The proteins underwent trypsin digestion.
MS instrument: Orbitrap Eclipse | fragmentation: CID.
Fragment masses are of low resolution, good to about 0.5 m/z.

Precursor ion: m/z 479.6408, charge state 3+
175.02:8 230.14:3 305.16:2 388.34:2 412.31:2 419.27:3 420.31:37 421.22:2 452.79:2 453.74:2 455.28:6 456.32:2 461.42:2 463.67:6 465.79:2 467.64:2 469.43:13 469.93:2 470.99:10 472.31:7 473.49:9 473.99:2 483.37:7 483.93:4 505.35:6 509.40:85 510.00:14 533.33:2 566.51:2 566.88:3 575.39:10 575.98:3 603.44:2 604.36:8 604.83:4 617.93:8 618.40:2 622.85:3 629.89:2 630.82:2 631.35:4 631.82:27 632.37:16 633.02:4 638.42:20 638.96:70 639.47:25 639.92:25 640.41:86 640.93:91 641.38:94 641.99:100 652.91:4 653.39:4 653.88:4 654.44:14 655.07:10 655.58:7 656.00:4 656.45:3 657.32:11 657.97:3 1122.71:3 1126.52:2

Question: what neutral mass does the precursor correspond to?
1435.901 Da, found by subtracting 1.00728 from the m/z and multiplying the difference by 3.

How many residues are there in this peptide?
7 residues.

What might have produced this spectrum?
{"(tmtpro)-DLK(tmtpro)PSLR": "98%"}

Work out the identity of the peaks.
{"175.02": "y(1)", "420.31": "b(1)", "421.22": "b(1) iso1", "452.79": "y(5)++", "455.28": "y(4)-NH3", "456.32": "y(4)-NH3 iso1", "472.31": "y(4)", "483.37": "b(3)++", "505.35": "a(2)", "509.40": "y(6)++", "533.33": "b(2)", "575.39": "b(5)++", "631.82": "b(6)++"}

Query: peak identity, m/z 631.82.
Assignment for m/z 631.82: b(6)++, i.e. the first 6 residues (DLKPSL), charge 2+.

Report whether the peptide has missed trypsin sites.
No.

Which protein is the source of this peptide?
Transcription antitermination protein NusB (nusB, A0A291Q3I6), residues 134 to 140.